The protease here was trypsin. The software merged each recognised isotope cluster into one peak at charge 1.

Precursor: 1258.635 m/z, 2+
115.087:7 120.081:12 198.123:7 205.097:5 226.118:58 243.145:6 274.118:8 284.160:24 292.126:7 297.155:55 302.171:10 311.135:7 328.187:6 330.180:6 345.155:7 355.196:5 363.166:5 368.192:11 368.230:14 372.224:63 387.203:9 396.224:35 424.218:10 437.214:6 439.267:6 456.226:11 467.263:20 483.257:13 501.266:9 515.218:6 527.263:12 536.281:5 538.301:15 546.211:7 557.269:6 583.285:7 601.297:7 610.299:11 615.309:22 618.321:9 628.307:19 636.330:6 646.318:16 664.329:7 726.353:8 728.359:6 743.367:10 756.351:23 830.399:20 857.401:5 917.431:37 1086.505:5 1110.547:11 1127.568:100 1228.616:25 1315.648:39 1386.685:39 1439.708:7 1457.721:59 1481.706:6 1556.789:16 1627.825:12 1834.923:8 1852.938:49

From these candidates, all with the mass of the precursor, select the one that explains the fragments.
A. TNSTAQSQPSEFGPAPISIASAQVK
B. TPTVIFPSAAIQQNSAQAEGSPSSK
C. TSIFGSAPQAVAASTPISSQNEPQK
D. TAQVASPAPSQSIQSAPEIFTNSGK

Answer: C

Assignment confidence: almost certain
Peak assignments:
immonium F 120.081
int(PQ-28) 198.123
int(FG) 205.097
int(PQ) 226.118
b3-18 284.160
int(APQ) 297.155
b3 302.171
y3-17 355.196
int(FGSA) 363.166
int(APQA) 368.192
y3 372.224
int(PQAV) 396.224
int(PQAVA) 467.263
y4-18 483.257
y4 501.266
int(PQAVAA) 538.301
y5 615.309
a7 636.330
b7-18 646.318
b7 664.329
y6 743.367
y7 830.399
y8 917.431
y10-17 1110.547
y10 1127.568
y11 1228.616
y12 1315.648
y13 1386.685
y14-18 1439.708
y14 1457.721
y15 1556.789
y16 1627.825
y18-18 1834.923
y18 1852.938